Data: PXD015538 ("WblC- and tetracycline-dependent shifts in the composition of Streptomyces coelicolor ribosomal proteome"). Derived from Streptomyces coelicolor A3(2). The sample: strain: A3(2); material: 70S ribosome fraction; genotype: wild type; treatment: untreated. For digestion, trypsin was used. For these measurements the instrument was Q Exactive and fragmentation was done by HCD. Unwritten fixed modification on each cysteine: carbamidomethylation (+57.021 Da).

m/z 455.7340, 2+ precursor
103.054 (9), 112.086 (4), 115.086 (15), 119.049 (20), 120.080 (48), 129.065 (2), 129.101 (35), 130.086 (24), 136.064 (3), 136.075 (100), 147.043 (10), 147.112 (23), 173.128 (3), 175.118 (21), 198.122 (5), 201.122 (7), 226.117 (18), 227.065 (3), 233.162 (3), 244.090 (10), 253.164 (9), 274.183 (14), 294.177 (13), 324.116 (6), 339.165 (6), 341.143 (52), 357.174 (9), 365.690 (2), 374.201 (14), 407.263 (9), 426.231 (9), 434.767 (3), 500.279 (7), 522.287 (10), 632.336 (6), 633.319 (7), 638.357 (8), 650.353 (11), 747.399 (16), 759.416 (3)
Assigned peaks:
y1 147.112
y2 294.177
y3 407.263
y4 522.287
y5 650.353
y6 747.399
y6(2+) 374.201
y1-H2O 129.101
y1-NH3 130.086
y5-H2O 632.336
y5-NH3 633.319
y6-NH3(2+) 365.690
int. PQ-CO 198.122
int. PQ 226.117
int. QD 244.090
int. PQD 341.143
int. QDL 357.174
immonium F 120.080
immonium Y 136.075
Top candidate: YPQDLFK
P(correct): 99%
Runners-up: none
Elemental formula: C44H63N9O12
Theoretical neutral mass: 909.4596 Da
Precursor mass error: -6.8 ppm
Share of listed intensity explained: 71%
Bonds covered: 6 of 6
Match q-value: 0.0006
Source protein: UPF0182 protein SCO5204 (SCO5204, Q9FCI4)
Residues: 688-694
Taxon: Streptomyces coelicolor
Observed mass: 909.453 Da
Residues the ladder does not order: none